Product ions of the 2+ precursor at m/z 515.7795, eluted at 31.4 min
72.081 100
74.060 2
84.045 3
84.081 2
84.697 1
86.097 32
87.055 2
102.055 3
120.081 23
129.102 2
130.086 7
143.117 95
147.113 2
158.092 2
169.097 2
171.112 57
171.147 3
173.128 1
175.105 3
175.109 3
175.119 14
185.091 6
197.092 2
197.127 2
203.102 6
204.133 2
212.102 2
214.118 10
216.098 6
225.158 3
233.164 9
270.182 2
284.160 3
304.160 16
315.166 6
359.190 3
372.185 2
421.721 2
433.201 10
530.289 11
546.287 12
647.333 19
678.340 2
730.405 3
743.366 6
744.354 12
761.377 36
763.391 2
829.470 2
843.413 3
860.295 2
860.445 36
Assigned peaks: imm. V 72.081 | imm. T 74.060 | imm. E-H2O 84.045 | imm. L/I 86.097 | imm. N 87.055 | imm. E 102.055 | a2+ 143.117 | y1-NH3+ 158.092 | b2+ 171.112 | y1+ 175.119 | int VN 214.118 | int NT 216.098 | b3+ 270.182 | y2+ 304.160 | y5-H2O++ 315.166 | y6-H2O++ 372.185 | y7-H2O++ 421.721 | y3+ 433.201 | y4+ 546.287 | y5+ 647.333 | y6-H2O+ 743.366 | y6-NH3+ 744.354 | y6+ 761.377 | y7-NH3+ 843.413 | y7+ 860.445
Putative peptide: AVVNTLEER [99%]
Mods: none
Formula: C43H75N13O16
Calculated monoisotopic mass: 1029.5455 Da
Precursor error: -1.0 ppm
Intensity explained: 82%
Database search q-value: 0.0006
Source protein: ATP synthase subunit alpha (atpA, G9FIC2)
Order not shown by the fragments: A1-V2

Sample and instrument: Organism(s): Phaeocystis antarctica. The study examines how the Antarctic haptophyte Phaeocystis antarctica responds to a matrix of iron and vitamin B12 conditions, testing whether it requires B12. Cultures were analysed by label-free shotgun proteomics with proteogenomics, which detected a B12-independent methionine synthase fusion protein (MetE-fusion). Enzyme: trypsin. Acquired on Q Exactive.